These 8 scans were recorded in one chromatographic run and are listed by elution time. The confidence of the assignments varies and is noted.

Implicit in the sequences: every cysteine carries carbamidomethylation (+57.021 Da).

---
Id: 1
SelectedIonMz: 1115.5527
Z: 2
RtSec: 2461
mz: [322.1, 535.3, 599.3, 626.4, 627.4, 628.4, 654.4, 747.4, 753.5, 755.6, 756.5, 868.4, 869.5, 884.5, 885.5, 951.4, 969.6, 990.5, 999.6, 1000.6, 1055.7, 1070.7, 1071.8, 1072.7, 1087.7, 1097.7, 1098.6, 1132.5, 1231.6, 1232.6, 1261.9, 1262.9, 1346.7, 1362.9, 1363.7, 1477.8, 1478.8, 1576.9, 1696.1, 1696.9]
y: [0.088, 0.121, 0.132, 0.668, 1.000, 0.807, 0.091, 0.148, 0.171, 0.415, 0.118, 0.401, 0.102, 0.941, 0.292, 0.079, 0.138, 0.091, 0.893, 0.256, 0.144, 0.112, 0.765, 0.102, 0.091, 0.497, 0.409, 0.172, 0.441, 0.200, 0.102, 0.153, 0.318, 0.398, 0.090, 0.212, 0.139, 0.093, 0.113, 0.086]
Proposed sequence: IHASSSAVDTYVN[+0.9840]HLVCSLR 98%
Calculated monoisotopic mass: 2229.0848 Da; Source protein: Phosphoglucosamine mutase (glmM, U1F6J0)
Fragment ions: y4 (535.3), y6 +LV (747.4), y7 +H (884.5), y8 +N[+0.9840] (999.6), y10 +YV (1261.9), y11 +T (1362.9), y12 +D (1477.8), y13 +V (1576.9), y18^2 (990.5), b3 +IHA (322.1), b7 (654.4), b8 +V (753.5), b9 +D (868.4), b10 +T (969.6), b11 +Y (1132.5), b12 +V (1231.6), b13 +N[+0.9840] (1346.7), b16 +HLV (1696.1), b10-H2O (951.4), a7 (626.4), b9+i (869.5), y7+i (885.5), y8+i (1000.6), b12+i (1232.6), y11+i (1363.7), y12+i (1478.8), b16+i (1696.9)

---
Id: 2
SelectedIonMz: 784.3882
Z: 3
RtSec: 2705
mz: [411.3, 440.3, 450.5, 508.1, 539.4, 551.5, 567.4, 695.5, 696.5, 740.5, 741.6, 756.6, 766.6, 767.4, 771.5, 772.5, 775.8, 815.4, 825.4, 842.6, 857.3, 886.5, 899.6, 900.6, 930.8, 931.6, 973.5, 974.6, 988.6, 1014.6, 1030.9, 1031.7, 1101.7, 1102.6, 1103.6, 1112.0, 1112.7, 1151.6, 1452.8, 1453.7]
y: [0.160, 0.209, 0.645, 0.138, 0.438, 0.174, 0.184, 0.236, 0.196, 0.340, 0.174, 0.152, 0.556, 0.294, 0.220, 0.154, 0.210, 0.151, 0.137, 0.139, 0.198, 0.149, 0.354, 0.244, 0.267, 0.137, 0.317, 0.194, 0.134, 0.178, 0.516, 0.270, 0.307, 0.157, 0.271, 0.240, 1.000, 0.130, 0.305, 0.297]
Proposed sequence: KYAEFGEYYVSN[+0.9840]GFGVVHRK 98%
Calculated monoisotopic mass: 2350.1382 Da; Source protein: Phosphoglycerate kinase (pgk, U1F9C7)
Fragment ions: y3 +HRK (440.3), y4 +V (539.4), y6 +GV (695.5), y7 +F (842.6), y8 +G (899.6), y8^2 (450.5), y9 +N[+0.9840] (1014.6), y9^2 (508.1), y10 +S (1101.7), y10^2 (551.5), y16^2 (930.8), y18^2 +AE (1030.9), y19^2 +Y (1112.0), b7 (825.4), b8 +Y (988.6), b9 +Y (1151.6), b12 +VSN[+0.9840] (1452.8), y15^2 or b15^2 (857.3), y8+i (900.6), y10+i (1102.6), b12+i (1453.7)

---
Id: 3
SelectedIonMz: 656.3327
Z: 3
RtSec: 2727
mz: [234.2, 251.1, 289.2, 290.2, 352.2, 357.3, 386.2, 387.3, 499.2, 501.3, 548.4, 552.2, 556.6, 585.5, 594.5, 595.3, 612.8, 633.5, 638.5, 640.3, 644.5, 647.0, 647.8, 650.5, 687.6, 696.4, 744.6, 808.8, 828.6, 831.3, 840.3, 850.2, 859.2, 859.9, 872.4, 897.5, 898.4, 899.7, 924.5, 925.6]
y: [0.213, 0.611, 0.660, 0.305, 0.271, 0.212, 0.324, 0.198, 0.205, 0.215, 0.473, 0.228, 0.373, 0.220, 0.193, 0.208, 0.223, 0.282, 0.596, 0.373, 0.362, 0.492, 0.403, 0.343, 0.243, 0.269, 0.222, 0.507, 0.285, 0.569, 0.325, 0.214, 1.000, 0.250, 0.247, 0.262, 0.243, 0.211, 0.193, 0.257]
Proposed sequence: LHTELGFPTVTMHVN[+0.9840]NR 90% or LHTELGFPTVTMHVNN[+0.9840]R 5%
Localization is not certain.
Calculated monoisotopic mass: 1965.9731 Da
Fragment ions (top candidate): y2 +NR (289.2), y5 +HVN[+0.9840] (640.3), y7 +TM (872.4), y10^2 +PTV (585.5), y12^2 +GF (687.6), y14^2 +EL (808.8), y15^2 +T (859.2), b2 +LH (251.1), b3 +T (352.2), b9^2 (499.2), b10^2 +V (548.4), b15^2 (840.3), y6^2 or y3-H2O (386.2), parent-H2O^3 (650.5)

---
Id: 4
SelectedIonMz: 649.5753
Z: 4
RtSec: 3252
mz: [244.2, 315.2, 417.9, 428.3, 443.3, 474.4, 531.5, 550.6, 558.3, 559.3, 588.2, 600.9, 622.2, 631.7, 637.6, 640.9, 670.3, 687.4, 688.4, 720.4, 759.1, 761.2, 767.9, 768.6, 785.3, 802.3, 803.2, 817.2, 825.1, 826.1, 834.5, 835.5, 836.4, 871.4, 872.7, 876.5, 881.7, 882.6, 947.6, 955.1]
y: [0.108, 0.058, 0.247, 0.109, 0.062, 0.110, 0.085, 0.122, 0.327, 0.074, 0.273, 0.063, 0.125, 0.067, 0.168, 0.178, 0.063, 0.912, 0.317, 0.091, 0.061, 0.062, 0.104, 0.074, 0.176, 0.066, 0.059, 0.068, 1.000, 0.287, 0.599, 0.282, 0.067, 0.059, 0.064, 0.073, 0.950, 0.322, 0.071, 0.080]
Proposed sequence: ASTATLHTN[+0.9840]HGDITLNLFEDQAPK 45% or ASTATLHTNHGDITLN[+0.9840]LFEDQAPK 25%
Localization is not certain.
Fragment ions (top candidate): y2 +PK (244.2), y3 +A (315.2), y4 +Q (443.3), y5 +D (558.3), y6 +E (687.4), y7 +F (834.5), y7^2 (417.9), y8 +L (947.6), y8^2 (474.4), y9^2 +N (531.5), b15^2 (767.9), b16^2 +N (825.1), b16^3 (550.6), b17^2 +L (881.7), b18^2 +F (955.1), y6-NH3 (670.3), b15-H2O^2 (759.1), b17-H2O^2 (872.7), b17^3 or y10^2 (588.2), y5+i (559.3), y6+i (688.4), y7+i (835.5)

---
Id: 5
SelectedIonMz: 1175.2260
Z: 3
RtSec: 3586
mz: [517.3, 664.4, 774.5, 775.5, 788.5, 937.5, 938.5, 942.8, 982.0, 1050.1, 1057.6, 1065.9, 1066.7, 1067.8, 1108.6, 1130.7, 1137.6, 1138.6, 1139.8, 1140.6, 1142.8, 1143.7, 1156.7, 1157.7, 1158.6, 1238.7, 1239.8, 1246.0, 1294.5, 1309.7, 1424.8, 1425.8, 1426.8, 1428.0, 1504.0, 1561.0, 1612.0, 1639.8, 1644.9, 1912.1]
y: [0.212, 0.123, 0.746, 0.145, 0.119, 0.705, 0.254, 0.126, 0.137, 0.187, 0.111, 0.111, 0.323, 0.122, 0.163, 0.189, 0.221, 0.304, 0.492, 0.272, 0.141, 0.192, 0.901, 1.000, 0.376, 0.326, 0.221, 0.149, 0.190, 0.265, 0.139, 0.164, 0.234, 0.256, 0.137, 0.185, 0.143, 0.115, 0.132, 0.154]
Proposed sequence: HVLKDVMN[+0.9840]QMTEGQGNTSQDATAEYGSLLAGTR 30% or HVLKDVMNQMTEGQGNTSQDATAEYGSLLAGTR at M+1 30% or HVLKDVMNQMTEGQ[+0.9840]GNTSQDATAEYGSLLAGTR 10% or HVLKDVMNQMTEGQGN[+0.9840]TSQDATAEYGSLLAGTR 10%
Fragment ions (top candidate): y5 (517.3), y8 +GSL (774.5), y9 +Y (937.5), y11 +AE (1137.6), y12 +T (1238.7), y13 +A (1309.7), y14 +D (1424.8), y16 +SQ (1639.8), b17^2 (942.8), b21^2 (1143.7), b24^2 +TAE (1294.5), b29^2 (1561.0), a6 (664.4), y10 or b9 (1066.7), y8+i (775.5), y12+i (1239.8)

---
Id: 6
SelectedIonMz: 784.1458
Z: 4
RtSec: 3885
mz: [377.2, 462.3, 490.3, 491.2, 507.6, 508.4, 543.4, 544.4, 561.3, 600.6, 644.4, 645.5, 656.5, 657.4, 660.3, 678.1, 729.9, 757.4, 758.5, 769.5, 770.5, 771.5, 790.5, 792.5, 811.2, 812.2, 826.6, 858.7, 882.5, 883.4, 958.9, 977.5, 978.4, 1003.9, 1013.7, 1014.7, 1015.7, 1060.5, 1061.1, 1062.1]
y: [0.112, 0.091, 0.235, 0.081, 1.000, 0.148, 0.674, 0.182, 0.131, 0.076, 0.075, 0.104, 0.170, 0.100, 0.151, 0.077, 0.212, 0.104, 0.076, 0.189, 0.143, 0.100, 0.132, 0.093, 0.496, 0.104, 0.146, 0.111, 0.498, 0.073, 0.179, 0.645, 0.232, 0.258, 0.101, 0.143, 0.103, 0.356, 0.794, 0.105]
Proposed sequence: YREEIVPALQ[+0.9840]EEFHYTNPM[+15.9949]LIPGLEK 65% or YREEIVPALQEEFHYTN[+0.9840]PM[+15.9949]LIPGLEK 10% or YREEIVPALQEEFHYTNPM[+15.9949]LIPGLEK at M+1 5%
Fragment ions (top candidate): y5 (543.4), y6 +I (656.5), y7 +L (769.5), y9 +PM[+15.9949] (1013.7), y9^2 (507.6), y16^3 (645.5), b6 (790.5), b12^2 (729.9), b17^2 (1061.1), b4-NH3 (561.3), y5+i (544.4)

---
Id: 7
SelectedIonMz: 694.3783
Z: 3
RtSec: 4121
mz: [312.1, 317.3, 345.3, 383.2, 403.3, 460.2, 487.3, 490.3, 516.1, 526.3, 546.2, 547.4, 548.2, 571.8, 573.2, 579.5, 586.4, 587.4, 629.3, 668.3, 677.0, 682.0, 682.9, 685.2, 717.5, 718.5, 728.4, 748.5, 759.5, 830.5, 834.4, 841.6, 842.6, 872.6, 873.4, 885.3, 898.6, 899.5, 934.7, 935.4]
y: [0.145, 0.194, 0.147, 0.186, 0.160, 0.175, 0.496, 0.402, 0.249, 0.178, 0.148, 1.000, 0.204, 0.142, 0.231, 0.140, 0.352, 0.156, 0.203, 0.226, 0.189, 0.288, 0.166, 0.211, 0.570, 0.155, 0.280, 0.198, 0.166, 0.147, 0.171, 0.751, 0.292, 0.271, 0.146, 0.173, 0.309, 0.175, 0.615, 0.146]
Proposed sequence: VIVGQEHMVEQ[+0.9840]LMVGVLAK 70% or VIVGQ[+0.9840]EHMVEQLMVGVLAK 10%
Localization is not certain.
Fragment ions (top candidate): y5 (487.3), y6 +V (586.4), y7 +M (717.5), y8 +L (830.5), y13^2 (728.4), y15^3 +QE (571.8), y16^2 +G (885.3), y17^2 +V (934.7), b3 +VIV (312.1), b13^2 (748.5), y6+i (587.4), y7+i (718.5)

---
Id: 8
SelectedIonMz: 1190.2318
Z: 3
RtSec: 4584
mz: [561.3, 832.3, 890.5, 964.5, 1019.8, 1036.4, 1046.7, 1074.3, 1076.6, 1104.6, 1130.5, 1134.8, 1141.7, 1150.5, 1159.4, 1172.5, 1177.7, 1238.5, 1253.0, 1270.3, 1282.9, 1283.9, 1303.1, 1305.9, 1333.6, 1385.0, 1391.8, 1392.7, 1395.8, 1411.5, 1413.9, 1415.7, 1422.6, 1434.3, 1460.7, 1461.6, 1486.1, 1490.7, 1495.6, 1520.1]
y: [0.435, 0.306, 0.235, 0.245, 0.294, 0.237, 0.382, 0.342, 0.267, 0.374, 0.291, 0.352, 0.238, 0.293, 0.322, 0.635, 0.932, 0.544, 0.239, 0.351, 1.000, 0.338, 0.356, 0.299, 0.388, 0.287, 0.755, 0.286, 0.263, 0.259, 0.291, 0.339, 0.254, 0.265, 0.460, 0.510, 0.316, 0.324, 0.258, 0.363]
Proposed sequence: MNVGQVLEMHLGWIAHSGWDITQTEGDWAER at M+2 65%
Fragment ions: y4 (561.3), y11 (1305.9), y18^2 (1036.4), y22^2 (1282.9), b13 (1495.6), b19^2 (1074.3), b22^2 +DIT (1238.5), b23^2 +Q (1303.1), b26^3 +TEG (964.5)

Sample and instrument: Sampled organism(s): Cutibacterium granulosum DSM 20700. The proteins were cleaved with trypsin. Setup: Orbitrap Fusion Lumos, CID. Low-resolution MS/MS; allow 0.5 m/z on fragment masses.